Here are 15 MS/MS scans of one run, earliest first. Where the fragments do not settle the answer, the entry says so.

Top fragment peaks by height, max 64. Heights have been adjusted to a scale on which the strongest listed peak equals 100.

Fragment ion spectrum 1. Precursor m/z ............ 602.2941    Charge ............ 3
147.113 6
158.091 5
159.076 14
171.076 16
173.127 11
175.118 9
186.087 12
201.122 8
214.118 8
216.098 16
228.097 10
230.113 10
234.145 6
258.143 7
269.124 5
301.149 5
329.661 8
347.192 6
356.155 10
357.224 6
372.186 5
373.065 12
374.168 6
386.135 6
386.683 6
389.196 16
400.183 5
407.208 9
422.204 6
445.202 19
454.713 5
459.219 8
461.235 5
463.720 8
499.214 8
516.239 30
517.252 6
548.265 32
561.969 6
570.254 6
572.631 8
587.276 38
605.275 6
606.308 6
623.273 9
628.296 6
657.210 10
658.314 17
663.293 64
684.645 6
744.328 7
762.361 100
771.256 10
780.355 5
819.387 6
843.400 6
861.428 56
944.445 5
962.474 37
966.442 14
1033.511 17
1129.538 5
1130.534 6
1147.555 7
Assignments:
mz,ion
147.11,y1
347.19,y3
461.24,y4
548.27,y5
663.29,y6
762.36,y7
861.43,y8
962.47,y9
1033.51,y10
1147.56,y11
216.10,b2
374.17,b4
445.20,b5
516.24,b6
587.28,b7
658.31,b8
843.40,b10
944.45,b11
258.14,y2-H2O
1129.54,y11-H2O
1130.53,y11-NH3
356.16,b4-H2O
158.09,internal AN-CO
159.08,internal SA
173.13,internal TV-CO
186.09,internal AN
201.12,internal TV
214.12,internal AAA
230.11,internal SAA
301.15,internal SAAA
Peptide call: (cam)-ASSAAAAANATVVDSNAEK, 0.50 / anything else, 0.50

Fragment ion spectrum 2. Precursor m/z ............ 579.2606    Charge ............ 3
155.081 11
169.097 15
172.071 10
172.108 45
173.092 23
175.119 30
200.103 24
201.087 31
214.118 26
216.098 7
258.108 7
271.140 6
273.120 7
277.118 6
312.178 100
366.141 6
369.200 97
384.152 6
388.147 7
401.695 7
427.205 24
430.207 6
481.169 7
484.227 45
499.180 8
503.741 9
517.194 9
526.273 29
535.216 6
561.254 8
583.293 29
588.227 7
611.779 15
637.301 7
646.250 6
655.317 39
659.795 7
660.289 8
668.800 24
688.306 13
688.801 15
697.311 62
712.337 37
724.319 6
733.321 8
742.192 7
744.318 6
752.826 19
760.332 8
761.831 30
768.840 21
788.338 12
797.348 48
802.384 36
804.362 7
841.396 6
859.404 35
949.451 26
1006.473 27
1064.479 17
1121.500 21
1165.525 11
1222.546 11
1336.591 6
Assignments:
mz,ion
175.12,y1
369.20,y2
484.23,y3
583.29,y4
712.34,y5
859.40,y6
430.21,y6(2+)
1006.47,y7
503.74,y7(2+)
1121.50,y8
561.25,y8(2+)
1222.55,y9
611.78,y9(2+)
1336.59,y10
668.80,y10(2+)
697.31,y11(2+)
761.83,y12(2+)
797.35,y13(2+)
214.12,b3
841.40,y6-H2O
659.80,y10-H2O(2+)
660.29,y10-NH3(2+)
688.31,y11-H2O(2+)
688.80,y11-NH3(2+)
752.83,y12-H2O(2+)
788.34,y13-H2O(2+)
172.07,internal GN
173.09,internal AE-CO
201.09,internal AE
216.10,internal NT
258.11,internal AEG
273.12,internal GNT
277.12,internal FE
388.15,internal GNTD
Peptide call: AAAEGNTDFFEVDH(cam)R, 0.55 / AAAEGNTDFFE(cam)VDHR, 0.15 / AAAEGNTDFFEVD(cam)HR, 0.05 / anything else, 0.25

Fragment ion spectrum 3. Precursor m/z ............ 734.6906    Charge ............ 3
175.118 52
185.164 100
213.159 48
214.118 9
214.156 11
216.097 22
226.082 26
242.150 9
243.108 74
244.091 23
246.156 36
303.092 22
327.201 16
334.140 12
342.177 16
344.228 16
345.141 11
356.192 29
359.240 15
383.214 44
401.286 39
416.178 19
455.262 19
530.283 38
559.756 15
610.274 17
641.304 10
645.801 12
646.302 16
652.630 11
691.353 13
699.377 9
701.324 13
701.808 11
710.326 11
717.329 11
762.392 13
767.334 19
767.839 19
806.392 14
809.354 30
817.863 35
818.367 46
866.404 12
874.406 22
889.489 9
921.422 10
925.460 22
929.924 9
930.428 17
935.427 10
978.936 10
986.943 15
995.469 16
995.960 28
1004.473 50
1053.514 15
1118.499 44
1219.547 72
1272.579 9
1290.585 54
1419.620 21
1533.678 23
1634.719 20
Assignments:
mz,ion
175.12,y1
246.16,y2
383.21,y3
530.28,y4
806.39,y6
935.43,y7
1004.47,y8
1118.50,y9
559.76,y9(2+)
1219.55,y10
610.27,y10(2+)
1290.59,y11
645.80,y11(2+)
1419.62,y12
710.33,y12(2+)
1533.68,y13
767.33,y13(2+)
1634.72,y14
817.86,y14(2+)
874.41,y15(2+)
995.47,y17(2+)
213.16,b2
327.20,b3
455.26,b4
641.30,y5-H2O
1272.58,y11-H2O
701.32,y12-H2O(2+)
701.81,y12-NH3(2+)
809.35,y14-NH3(2+)
929.92,y16-NH3(2+)
986.94,y17-NH3(2+)
185.16,a2
214.12,internal VN
214.16,internal QL-CO
216.10,internal TN
226.08,internal NE-H2O
242.15,internal QL
243.11,internal NQ
244.09,internal NE
342.18,internal VNQ
345.14,internal TNE
356.19,internal NQL
416.18,internal TNEA
646.30,y11(2+) isotope
767.84,y13(2+) isotope
818.37,y14(2+) isotope
930.43,y16-NH3(2+) isotope
Peptide call: IVNQLTNEATNS(-h2o)EFEFHAR, 0.75 / IVNQLTNEATNSE(-h2o)FEFHAR, 0.15

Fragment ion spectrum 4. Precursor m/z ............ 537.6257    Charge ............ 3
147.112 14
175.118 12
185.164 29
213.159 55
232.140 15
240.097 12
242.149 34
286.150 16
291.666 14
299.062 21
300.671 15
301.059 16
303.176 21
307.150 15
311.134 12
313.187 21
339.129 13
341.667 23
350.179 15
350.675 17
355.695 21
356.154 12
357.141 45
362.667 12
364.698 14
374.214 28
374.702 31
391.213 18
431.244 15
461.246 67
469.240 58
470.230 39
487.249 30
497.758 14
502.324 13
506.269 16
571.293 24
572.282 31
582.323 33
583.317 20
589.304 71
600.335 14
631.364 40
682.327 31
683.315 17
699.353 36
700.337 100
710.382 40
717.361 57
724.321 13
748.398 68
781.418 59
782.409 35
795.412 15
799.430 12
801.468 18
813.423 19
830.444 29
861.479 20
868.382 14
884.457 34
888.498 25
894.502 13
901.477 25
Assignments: nothing assigned
Peptide call: unknown

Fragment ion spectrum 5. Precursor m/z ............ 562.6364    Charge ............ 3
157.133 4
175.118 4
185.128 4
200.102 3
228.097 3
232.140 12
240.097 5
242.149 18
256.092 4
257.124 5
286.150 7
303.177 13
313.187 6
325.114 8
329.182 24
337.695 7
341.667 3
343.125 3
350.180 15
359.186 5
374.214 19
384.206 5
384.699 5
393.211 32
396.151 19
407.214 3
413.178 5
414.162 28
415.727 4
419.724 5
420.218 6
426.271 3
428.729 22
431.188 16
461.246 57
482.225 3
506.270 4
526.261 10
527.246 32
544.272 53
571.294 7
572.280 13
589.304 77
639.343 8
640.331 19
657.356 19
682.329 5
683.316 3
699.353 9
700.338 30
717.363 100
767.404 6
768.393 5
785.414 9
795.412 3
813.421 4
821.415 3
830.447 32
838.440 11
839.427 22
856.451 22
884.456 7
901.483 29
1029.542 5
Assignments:
mz,ion
175.12,y1
232.14,y2
303.18,y3
374.21,y4
461.25,y5
589.30,y6
717.36,y7
359.19,y7(2+)
830.45,y8
415.73,y8(2+)
901.48,y9
1029.54,y10
431.19,b4
544.27,b5
657.36,b6
785.41,b7
856.45,b8
286.15,y3-NH3
571.29,y6-H2O
572.28,y6-NH3
699.35,y7-H2O
700.34,y7-NH3
350.18,y7-H2O(2+)
813.42,y8-NH3
407.21,y8-NH3(2+)
884.46,y9-NH3
506.27,y10-H2O(2+)
256.09,b2-NH3
343.13,b3-NH3
413.18,b4-H2O
414.16,b4-NH3
526.26,b5-H2O
527.25,b5-NH3
639.34,b6-H2O
640.33,b6-NH3
767.40,b7-H2O
768.39,b7-NH3
838.44,b8-H2O
839.43,b8-NH3
157.13,internal AL-CO
185.13,internal AL
200.10,internal QA
242.15,internal LQ
257.12,internal QQ
313.19,internal LQA
426.27,internal ALLQ
Peptide call: (cam)-QSSALLQALQQSAAGR, 0.45 / anything else, 0.55

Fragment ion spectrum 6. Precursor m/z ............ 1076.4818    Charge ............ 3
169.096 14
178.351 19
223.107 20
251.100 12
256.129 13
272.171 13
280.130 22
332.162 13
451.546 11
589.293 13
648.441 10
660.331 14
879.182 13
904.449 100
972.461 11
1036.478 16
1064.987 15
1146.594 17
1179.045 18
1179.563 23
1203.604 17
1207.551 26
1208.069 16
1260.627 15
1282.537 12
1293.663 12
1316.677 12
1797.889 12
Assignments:
mz,ion
272.17,y2
589.29,y5
660.33,y6
904.45,y8
1146.59,y9
1203.60,y10
1260.63,y11
1064.99,y19(2+)
1207.55,y22(2+)
251.10,b2
223.11,a2
169.10,internal PA
332.16,internal PAY
Peptide call: SYFDDSVPSTPAYSTSDFGGK(glut)PFASETPR, 0.40 / anything else, 0.60

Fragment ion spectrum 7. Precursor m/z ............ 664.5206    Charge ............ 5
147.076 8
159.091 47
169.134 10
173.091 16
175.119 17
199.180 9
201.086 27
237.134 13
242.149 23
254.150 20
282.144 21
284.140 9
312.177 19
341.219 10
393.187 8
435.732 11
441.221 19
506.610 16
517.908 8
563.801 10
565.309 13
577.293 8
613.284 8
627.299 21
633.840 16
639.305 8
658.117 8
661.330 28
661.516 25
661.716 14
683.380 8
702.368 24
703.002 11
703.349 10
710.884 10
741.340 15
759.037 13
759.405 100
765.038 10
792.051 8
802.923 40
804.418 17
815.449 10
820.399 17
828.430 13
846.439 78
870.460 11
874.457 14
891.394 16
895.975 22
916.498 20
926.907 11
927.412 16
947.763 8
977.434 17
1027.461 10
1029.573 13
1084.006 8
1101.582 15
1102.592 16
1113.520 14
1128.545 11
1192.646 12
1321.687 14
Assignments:
mz,ion
175.12,y1
312.18,y2
441.22,y3
627.30,y4
741.34,y5
927.41,y6
1113.52,y8
517.91,y12(3+)
891.39,y14(2+)
926.91,y15(2+)
977.43,y16(2+)
947.76,y23(3+)
242.15,b2
341.22,b3
870.46,b7
435.73,b7(2+)
577.29,b9(2+)
633.84,b10(2+)
683.38,b11(2+)
703.00,b18(3+)
765.04,b20(3+)
393.19,internal PTH(cam)
159.09,immonium W
Peptide call: IQVHPTH(cam)PWLVTADDSDHVSVWNWEHR, 0.35 / IQVH(cam)PTHPWLVTADDSDHVSVWNWEHR, 0.35 / anything else, 0.30

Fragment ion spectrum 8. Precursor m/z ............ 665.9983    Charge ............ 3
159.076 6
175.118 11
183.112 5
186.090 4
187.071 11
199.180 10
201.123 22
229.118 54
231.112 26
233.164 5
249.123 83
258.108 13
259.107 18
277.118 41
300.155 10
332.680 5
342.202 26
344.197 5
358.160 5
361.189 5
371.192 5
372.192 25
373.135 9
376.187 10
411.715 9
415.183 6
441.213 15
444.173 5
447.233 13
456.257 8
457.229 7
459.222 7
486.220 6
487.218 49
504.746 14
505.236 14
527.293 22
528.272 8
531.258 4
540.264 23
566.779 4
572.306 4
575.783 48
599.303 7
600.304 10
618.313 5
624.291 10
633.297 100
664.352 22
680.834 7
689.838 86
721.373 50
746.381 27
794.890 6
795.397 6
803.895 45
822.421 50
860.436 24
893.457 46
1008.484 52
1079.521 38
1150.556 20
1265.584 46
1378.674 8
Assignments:
mz,ion
175.12,y1
456.26,y4
527.29,y5
664.35,y6
332.68,y6(2+)
721.37,y7
361.19,y7(2+)
822.42,y8
411.72,y8(2+)
893.46,y9
447.23,y9(2+)
1008.48,y10
504.75,y10(2+)
1079.52,y11
540.26,y11(2+)
1150.56,y12
575.78,y12(2+)
1265.58,y13
633.30,y13(2+)
1378.67,y14
689.84,y14(2+)
746.38,y15(2+)
803.90,y16(2+)
860.44,y17(2+)
277.12,b2
618.31,b5
531.26,y11-H2O(2+)
566.78,y12-H2O(2+)
624.29,y13-H2O(2+)
680.83,y14-H2O(2+)
794.89,y16-H2O(2+)
259.11,b2-H2O
372.19,b3-H2O
487.22,b4-H2O
600.30,b5-H2O
249.12,a2
159.08,internal TG
187.07,internal DA
201.12,internal LD-CO
229.12,internal LD
258.11,internal DAA
300.16,internal IDA
342.20,internal LDL
371.19,internal IDAA
373.14,internal DAAD
376.19,internal FLD
457.23,internal DLID
795.40,y16-H2O(2+) isotope
Peptide call: EFLDLIDAADATGHAD(-h2o)IAR, 0.85 / anything else, 0.15

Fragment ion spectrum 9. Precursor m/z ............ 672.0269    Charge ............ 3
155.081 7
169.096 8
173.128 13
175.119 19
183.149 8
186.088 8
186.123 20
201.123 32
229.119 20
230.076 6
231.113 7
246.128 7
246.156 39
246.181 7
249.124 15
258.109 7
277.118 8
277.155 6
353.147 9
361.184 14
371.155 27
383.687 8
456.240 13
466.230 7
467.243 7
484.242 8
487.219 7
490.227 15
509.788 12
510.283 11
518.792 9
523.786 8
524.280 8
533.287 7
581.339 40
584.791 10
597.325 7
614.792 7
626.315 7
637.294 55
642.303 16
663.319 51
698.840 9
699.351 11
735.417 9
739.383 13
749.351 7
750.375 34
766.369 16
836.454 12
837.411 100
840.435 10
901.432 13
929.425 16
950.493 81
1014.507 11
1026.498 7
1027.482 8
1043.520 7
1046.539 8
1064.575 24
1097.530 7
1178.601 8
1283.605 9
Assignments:
mz,ion
175.12,y1
246.16,y2
361.18,y3
490.23,y4
637.29,y5
750.38,y6
837.41,y7
950.49,y8
1178.60,y10
581.34,b5
735.42,b7
836.45,b8
1064.58,b10
1046.54,y9-NH3
467.24,b9-H2O(2+)
523.79,b10-H2O(2+)
524.28,b10-NH3(2+)
155.08,internal PG
173.13,internal IS-CO
201.12,internal IS
229.12,internal DI
249.12,internal FE-CO
277.12,internal FE
371.16,internal PGTD
484.24,internal PGTDI
597.33,internal PGTDII
Peptide call: (cam)-GQKPLPGTDIISLFEDAR, 0.50 / GQK(cam)PLPGTDIISLFEDAR, 0.25 / anything else, 0.25

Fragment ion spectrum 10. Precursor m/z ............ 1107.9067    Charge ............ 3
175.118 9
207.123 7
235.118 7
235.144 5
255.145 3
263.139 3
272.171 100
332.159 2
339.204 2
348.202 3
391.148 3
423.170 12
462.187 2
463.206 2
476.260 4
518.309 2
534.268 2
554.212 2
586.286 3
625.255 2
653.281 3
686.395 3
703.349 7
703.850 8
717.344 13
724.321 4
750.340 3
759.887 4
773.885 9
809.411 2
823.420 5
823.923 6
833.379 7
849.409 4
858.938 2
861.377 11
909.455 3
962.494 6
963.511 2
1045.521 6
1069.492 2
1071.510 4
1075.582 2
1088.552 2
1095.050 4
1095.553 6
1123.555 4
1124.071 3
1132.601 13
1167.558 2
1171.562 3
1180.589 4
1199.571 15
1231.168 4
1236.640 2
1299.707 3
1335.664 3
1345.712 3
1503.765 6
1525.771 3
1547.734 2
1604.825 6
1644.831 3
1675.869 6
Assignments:
mz,ion
175.12,y1
272.17,y2
534.27,y4
332.16,y5(2+)
750.34,y6
849.41,y7
962.49,y8
1075.58,y9
1132.60,y10
1345.71,y12
1503.77,y14
1604.83,y15
1675.87,y16
263.14,b2
423.17,b3
554.21,b4
653.28,b5
724.32,b6
861.38,b7
1071.51,b9
1199.57,b10
717.34,b12(2+)
773.89,b13(2+)
823.42,b14(2+)
858.94,b15(2+)
909.46,b16(2+)
1045.52,b19(2+)
1095.05,b20(2+)
1123.56,b21(2+)
1236.64,b23(2+)
255.15,y2-NH3
235.14,a2
833.38,a7
207.12,internal HP-CO
235.12,internal HP
339.20,internal PLQ
348.20,internal HPL
391.15,internal C(cam)MV
462.19,internal C(cam)MVA
476.26,internal HPLQ
518.31,internal PHLVA
686.40,internal PLQPHL
823.92,b14(2+) isotope
1095.55,b20(2+) isotope
Peptide call: VYC(cam)MVAHPLQPHLVATGTNVGIIVSEFDPR at M+1, 0.99

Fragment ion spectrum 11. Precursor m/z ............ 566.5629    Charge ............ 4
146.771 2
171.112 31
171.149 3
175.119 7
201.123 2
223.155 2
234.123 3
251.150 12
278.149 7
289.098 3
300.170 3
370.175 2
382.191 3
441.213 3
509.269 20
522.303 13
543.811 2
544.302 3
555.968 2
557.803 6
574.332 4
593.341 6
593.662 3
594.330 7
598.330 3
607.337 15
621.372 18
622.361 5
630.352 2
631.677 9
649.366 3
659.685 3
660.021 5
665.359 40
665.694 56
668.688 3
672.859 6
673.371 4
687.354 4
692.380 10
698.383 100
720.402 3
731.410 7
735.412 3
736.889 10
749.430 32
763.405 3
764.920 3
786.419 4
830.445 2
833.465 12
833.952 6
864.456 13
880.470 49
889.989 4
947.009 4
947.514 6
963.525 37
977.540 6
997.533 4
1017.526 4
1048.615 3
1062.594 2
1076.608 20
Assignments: nothing assigned
Peptide call: unassigned

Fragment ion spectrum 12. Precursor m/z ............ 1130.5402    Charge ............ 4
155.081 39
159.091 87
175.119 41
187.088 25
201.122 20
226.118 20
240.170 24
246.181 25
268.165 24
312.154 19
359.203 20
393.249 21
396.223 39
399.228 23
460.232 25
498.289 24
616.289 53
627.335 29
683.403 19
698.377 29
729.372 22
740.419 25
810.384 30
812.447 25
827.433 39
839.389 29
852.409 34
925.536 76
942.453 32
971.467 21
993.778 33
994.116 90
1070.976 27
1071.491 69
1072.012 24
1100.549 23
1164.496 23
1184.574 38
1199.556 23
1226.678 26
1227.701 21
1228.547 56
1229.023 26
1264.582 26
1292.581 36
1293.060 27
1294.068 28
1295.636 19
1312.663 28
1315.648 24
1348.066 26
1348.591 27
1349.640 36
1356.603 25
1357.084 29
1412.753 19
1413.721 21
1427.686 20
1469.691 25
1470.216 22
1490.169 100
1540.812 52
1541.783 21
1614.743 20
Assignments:
mz,ion
246.18,y2
393.25,y3
698.38,y6
827.43,y7
942.45,y8
1071.49,y9
1184.57,y10
1312.66,y11
1427.69,y12
1070.98,y17(2+)
1292.58,y22(2+)
1356.60,y23(2+)
1490.17,y26(2+)
993.78,y26(3+)
683.40,b7
812.45,b8
925.54,b9
1226.68,b12
1412.75,b13
1540.81,b14
1295.64,y11-NH3
1348.07,y23-NH3(2+)
155.08,internal PG
201.12,internal SL
226.12,internal QP
268.17,internal PGI
396.22,internal QPGI
498.29,internal PTSLV
616.29,internal PFGWQ
627.34,internal PTSLVE
159.09,immonium W
994.12,y26(3+) isotope
Peptide call: GKPTSLVELPFGWQPGIQEGAADWD(-h2o)EDWDKLEDEGFTFVK, 0.10 / GKPTSLVELPFGWQPGIQEGAADWDED(-h2o)WDKLEDEGFTFVK, 0.10 / GKPTSLVELPFGWQPGIQEGAADWDE(-h2o)DWDKLEDEGFTFVK, 0.05 / anything else, 0.75

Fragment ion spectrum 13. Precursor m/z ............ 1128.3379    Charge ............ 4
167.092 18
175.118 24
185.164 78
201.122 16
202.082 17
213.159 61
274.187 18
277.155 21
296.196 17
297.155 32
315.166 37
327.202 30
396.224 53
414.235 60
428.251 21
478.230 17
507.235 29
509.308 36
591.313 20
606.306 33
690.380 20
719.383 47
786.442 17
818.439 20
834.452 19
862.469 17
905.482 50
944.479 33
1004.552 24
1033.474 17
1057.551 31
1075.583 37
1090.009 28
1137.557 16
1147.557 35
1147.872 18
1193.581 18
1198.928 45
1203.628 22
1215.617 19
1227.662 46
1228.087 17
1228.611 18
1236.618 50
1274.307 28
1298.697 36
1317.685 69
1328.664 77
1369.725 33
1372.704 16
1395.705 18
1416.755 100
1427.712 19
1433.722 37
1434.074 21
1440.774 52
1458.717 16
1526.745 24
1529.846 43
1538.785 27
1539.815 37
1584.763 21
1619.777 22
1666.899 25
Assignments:
mz,ion
175.12,y1
507.24,y4
606.31,y5
719.38,y6
905.48,y8
1004.55,y9
1075.58,y10
1203.63,y11
1317.69,y12
1416.76,y13
1529.85,y14
1666.90,y15
1526.75,y26(2+)
1619.78,y28(2+)
1198.93,y32(3+)
1236.62,y33(3+)
1274.31,y34(3+)
1328.66,y35(3+)
213.16,b2
327.20,b3
414.24,b4
690.38,b6
396.22,b4-H2O
509.31,b5-H2O
786.44,b7-NH3
818.44,b15-NH3(2+)
1538.79,b27-H2O(2+)
185.16,a2
201.12,internal SI
202.08,internal NS
277.16,internal IY
297.16,internal NSI-H2O
315.17,internal NSI
478.23,internal NSIY
Peptide call: LVNSIYILGVTVADH(cam)DNSINVFEC(cam)IHIVNQAVSVIVTAC(cam)R, 0.35 / LVNSIYILGVTVADHDNSINVFEC(cam)IH(cam)IVNQAVSVIVTAC(cam)R, 0.25 / LVNSIYILGVTVADHDNSINVFE(cam)C(cam)IHIVNQAVSVIVTAC(cam)R, 0.10 / anything else, 0.30

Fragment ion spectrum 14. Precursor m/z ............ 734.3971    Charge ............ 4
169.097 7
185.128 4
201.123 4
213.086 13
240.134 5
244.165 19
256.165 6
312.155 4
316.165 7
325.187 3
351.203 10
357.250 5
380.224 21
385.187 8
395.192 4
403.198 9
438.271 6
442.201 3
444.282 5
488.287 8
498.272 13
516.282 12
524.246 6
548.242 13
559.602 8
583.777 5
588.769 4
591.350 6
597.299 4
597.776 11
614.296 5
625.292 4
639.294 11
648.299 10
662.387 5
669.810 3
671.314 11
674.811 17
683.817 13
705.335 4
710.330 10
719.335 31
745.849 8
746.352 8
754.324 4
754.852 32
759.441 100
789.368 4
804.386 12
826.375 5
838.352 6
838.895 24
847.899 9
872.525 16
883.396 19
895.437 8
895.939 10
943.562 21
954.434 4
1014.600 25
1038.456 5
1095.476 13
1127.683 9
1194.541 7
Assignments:
mz,ion
244.17,y2
357.25,y3
444.28,y4
591.35,y5
662.39,y6
759.44,y7
380.22,y7(2+)
872.53,y8
943.56,y9
1014.60,y10
1127.68,y11
524.25,b4
671.31,b5
883.40,b7
442.20,b7(2+)
1095.48,b9
548.24,b9(2+)
1194.54,b10
597.78,b10(2+)
648.30,b11(2+)
683.82,b12(2+)
719.34,b13(2+)
754.85,b14(2+)
804.39,b15(2+)
847.90,b16(2+)
312.16,b3-H2O
588.77,b10-H2O(2+)
639.29,b11-H2O(2+)
674.81,b12-H2O(2+)
710.33,b13-H2O(2+)
745.85,b14-H2O(2+)
838.90,b16-H2O(2+)
895.44,b17-H2O(2+)
169.10,internal PA
185.13,internal LA
201.12,internal VT
213.09,internal PD
256.17,internal LAA
316.17,internal PAF
403.20,internal PAFS
516.28,internal PAFSL
746.35,b14-H2O(2+) isotope
895.94,b17-H2O(2+) isotope
Peptide call: TDLH(cam)FPDPDVTAAAVSILAALPAFSLPK, 0.70 / anything else, 0.30

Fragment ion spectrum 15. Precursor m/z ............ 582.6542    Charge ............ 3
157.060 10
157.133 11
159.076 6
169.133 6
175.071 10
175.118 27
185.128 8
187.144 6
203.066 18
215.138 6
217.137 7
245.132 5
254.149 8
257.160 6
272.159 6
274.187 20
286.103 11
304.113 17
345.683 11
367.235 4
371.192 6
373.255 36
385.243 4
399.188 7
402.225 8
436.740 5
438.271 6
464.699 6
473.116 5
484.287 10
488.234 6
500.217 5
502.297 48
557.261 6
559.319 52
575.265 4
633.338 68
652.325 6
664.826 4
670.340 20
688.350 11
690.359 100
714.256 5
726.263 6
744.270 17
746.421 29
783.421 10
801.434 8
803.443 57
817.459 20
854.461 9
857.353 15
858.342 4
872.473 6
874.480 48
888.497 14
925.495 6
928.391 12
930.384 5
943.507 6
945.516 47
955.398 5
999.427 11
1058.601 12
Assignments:
mz,ion
175.12,y1
274.19,y2
373.26,y3
502.30,y4
690.36,y5
345.68,y5(2+)
803.44,y6
402.23,y6(2+)
874.48,y7
945.52,y8
1058.60,y9
203.07,b2
304.11,b3
488.23,b5
575.27,b6
688.35,b7
801.43,b8
872.47,b9
943.51,b10
257.16,y2-NH3
484.29,y4-H2O
286.10,b3-H2O
399.19,b4-H2O
557.26,b6-H2O
670.34,b7-H2O
783.42,b8-H2O
854.46,b9-H2O
925.50,b10-H2O
175.07,a2
157.13,internal IA-CO
159.08,internal AS
185.13,internal IA
187.14,internal TI-CO
215.14,internal TI
254.15,internal IAS-H2O
272.16,internal IAS
385.24,internal IASL
Peptide call: SDTIASLLAALM(cam)EVVR, 0.60 / SDTIASLLAALME(cam)VVR, 0.15 / anything else, 0.25

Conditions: The origin of the sample is Arabidopsis thaliana. Proteolysis: trypsin.